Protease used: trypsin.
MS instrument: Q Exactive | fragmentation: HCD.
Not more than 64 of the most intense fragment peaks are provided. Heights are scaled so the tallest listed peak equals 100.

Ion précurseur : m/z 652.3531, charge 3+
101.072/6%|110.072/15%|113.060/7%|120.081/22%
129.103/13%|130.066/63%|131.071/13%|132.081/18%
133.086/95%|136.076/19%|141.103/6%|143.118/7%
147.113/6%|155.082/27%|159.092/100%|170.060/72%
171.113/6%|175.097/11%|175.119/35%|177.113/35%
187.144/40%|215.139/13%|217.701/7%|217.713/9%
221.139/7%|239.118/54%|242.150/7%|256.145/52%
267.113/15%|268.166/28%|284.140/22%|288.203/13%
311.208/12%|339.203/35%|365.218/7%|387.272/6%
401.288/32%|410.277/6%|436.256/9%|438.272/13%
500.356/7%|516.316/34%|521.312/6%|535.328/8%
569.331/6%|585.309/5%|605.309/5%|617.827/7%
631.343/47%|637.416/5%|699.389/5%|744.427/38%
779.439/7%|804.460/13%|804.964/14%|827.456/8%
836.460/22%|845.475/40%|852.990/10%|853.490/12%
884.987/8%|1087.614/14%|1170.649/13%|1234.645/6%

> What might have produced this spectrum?
WPPGLAVM[Oxidation]K[GG]TIDDLLR (prob. 99%)

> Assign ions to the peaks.
- imm(W), 159.09
- a_2, 256.15
- y_5, 631.34
- y_7, 845.48
- y_6, 744.43
- y_1, 175.12
- PGLA internal, 339.20
- y_4, 516.32
- y_3, 401.29
- PGL internal, 268.17
- y_14++, 836.46
- b_2, 284.14
- y_8, 1087.61
- y_14-CH4SO++ isotope, 804.96
- PGLAV internal, 438.27
- y_9-CH4SO, 1170.65
- y_2, 288.20
- y_14-CH4SO++, 804.46
- y_15-CH4SO++ isotope, 853.49
- y_15-CH4SO++, 852.99
- PPGLA internal, 436.26
- PPGLAV internal, 535.33
- y_15++, 884.99
- y_7-H2O, 827.46
- GLA internal, 242.15
- PPGL internal, 365.22
- y_9++, 617.83
- y_9, 1234.65
- PGLAVM[Oxidation] internal, 585.31